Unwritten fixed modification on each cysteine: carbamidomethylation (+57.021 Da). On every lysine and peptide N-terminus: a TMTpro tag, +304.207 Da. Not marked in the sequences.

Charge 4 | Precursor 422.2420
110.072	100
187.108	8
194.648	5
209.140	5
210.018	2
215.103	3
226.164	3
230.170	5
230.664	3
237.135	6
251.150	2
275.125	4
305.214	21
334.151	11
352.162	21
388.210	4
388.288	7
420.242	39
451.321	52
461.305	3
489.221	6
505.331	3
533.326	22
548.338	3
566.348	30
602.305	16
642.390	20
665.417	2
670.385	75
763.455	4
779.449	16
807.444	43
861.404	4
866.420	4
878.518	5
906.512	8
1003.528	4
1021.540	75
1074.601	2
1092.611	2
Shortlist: {"DLHHVDVDK": "99%"}
Modifications: only the fixed ones; Explained intensity: 90%; Cleavages seen: 8 of 8; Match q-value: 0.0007; Neutral mass: 1684.939 Da; Residues the ladder does not order: none
Ion assignments:
110.072 Imm-H
670.385 b3
1021.540 b6
451.321 y1
807.444 b4
420.242 b1
566.348 y2
533.326 b2
305.214 intact tag
352.162 HVD internal
642.390 a3
779.449 a4
187.108 VD-28 internal
906.512 b5
489.221 HHVD internal
237.135 HV internal
209.140 HV-28 internal
878.518 a5
388.210 LHH internal
275.125 HH internal
1003.528 b6-18
215.103 VD internal
548.338 y2-18
505.331 a2
226.164 y1(2+)
251.150 LH internal
665.417 y3

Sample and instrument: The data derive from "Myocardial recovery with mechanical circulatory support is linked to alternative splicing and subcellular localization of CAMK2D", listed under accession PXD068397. The sample was prepared from Homo sapiens. Cleavage enzyme: trypsin. The spectra were recorded on Q Exactive HF-X. Multiply charged fragments may be listed at their singly charged m/z, since the data were charge-deconvoluted.